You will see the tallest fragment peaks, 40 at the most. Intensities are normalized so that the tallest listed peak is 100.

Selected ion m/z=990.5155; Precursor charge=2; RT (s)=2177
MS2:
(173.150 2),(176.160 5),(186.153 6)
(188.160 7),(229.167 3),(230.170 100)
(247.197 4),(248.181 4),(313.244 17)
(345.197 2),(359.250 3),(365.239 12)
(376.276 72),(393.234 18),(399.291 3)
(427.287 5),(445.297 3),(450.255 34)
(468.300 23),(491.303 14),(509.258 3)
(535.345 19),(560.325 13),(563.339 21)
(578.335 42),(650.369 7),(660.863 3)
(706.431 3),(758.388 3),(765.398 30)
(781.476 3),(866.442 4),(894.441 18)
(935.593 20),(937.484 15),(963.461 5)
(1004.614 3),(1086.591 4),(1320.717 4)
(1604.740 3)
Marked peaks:
376.276: y(1) +K[TMT6plex]
491.303: y(2) +D
578.335: y(3) +S
935.593: y(4) +K[TMT6plex]
1086.591: y(5) +C[Trioxidation]
393.234: b(1) +[TMT6plex]-Y
450.255: b(2) +G
563.339: b(3) +I
650.369: b(4) +S
765.398: b(5) +D
894.441: b(6) +E
1604.740: b(10)
359.250: y(1)-17
560.325: y(3)-18
365.239: a(1)
535.345: a(3)
866.442: a(6)
427.287: int(K[TMT6plex]S-18)
445.297: int(K[TMT6plex]S)
509.258: int(C[Trioxidation]K[TMT6plex])
230.170: cleaved tag
Candidate: [TMT6plex]-YGISDEC[Trioxidation]K[TMT6plex]SDK[TMT6plex], very likely, 90%
Modified residues: a TMT 6/10/11-plex tag on the N-terminus, trioxidation on C7, a TMT 6/10/11-plex tag on K8 and a TMT 6/10/11-plex tag on K11 | Backbone bonds with an ion: 10 of 10 | Protein match: Titin (Ttn, A2ASS6) | Residues: 17368-17378

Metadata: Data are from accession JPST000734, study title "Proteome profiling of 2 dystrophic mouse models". This one is from Mus musculus. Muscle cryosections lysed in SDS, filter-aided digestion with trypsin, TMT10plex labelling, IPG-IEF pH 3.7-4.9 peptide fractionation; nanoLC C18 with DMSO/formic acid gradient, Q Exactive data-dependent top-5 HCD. Experimental condition: strain: C57BL/6 background; material: tibialis anterior muscle; health: mixed: healthy and Duchenne muscular dystrophy models; time: 16 weeks of age; multiplexed genotypes: wild type, mdx, mdx52 (3 mice each); fraction: IEF fraction 24. Digest: trypsin. These are HCD spectra acquired on Q Exactive.